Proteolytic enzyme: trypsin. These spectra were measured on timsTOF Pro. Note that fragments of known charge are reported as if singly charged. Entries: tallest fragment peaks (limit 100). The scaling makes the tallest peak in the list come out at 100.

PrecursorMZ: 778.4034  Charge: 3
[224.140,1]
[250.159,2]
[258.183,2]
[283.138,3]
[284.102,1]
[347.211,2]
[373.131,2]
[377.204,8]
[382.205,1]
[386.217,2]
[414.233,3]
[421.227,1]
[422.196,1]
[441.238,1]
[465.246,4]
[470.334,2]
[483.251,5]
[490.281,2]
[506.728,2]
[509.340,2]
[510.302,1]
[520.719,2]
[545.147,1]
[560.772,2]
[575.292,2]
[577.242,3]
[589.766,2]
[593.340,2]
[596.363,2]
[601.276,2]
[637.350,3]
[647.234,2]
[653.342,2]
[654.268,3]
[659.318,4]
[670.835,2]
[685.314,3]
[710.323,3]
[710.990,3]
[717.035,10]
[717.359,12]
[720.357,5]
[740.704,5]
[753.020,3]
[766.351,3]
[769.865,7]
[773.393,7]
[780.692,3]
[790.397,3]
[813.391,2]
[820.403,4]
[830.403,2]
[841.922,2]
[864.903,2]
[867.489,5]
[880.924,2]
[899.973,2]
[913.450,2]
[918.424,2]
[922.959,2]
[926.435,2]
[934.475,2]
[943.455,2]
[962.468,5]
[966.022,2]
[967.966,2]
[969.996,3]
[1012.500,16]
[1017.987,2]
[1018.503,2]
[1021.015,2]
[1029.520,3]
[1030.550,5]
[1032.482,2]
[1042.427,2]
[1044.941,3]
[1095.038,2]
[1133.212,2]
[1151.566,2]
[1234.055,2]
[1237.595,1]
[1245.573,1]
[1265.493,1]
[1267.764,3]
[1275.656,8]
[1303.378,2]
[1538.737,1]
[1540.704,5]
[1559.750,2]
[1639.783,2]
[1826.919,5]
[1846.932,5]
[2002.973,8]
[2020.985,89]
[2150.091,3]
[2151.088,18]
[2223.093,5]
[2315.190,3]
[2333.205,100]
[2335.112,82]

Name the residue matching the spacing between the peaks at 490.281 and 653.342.
The step is 163.061; tyrosine (Y) has residue mass 163.063 and matches it.

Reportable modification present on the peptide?
Yes, the peptide is modified: carbamidomethylation on C11.

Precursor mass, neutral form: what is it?
Mass (neutral) 2332.188 Da, computed as (m/z − 1.00728) × 3.

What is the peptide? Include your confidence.
LAKPGQVTPNC(cam)HYLTYITEK
Probability correct: 0.99

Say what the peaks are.
parent at 2333.21, y17 at 2020.99, y18+++ at 717.04, y17-H2O at 2002.97, y3 at 377.20, y12++ at 769.87, y7 at 867.49, y16++ at 962.47, b16-NH3 at 1826.92, y8 at 1030.55, y13++ at 820.40, internal-PGQ at 283.14, b18++ at 1029.52, b17-H2O++ at 970.00, b14++ at 790.40, y13 at 1639.78, y4 at 490.28, b11-NH3++ at 575.29, b16-H2O++ at 913.45, b18-NH3++ at 1021.02, y5 at 653.34, y12 at 1538.74